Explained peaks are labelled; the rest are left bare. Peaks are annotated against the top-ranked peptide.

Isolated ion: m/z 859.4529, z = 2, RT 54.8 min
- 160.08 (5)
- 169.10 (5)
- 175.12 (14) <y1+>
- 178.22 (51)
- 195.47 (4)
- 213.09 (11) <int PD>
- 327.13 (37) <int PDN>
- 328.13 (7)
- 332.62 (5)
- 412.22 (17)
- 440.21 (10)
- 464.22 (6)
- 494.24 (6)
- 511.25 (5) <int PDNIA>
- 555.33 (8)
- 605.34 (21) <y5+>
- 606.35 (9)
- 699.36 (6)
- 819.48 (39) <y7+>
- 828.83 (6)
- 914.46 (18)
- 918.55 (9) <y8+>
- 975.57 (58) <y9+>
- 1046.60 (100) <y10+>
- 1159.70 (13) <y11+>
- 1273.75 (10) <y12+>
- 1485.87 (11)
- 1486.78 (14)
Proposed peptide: MTPDNIAGVTLPVFSR - 0.99
Modifications: none | Formula: C76H124N20O23S | Calculated monoisotopic mass: 1716.8869 Da | Error: +2.5 ppm | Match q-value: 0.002 | Protein match: Uncharacterized protein (I4F81_005278, A0ACC3BXE7) | Measured neutral mass: 1716.891 Da | Order taken from the database: M1-D4, T10-L11, P12-S15

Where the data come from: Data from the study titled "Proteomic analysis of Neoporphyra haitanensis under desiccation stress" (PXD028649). The specimen is from Pyropia haitanensis. Experimental condition: material: thalli; treatment: desiccation to 5% relative water content. The digesting enzyme was trypsin. The instrument in this experiment was Orbitrap Fusion Lumos; ions were fragmented by HCD.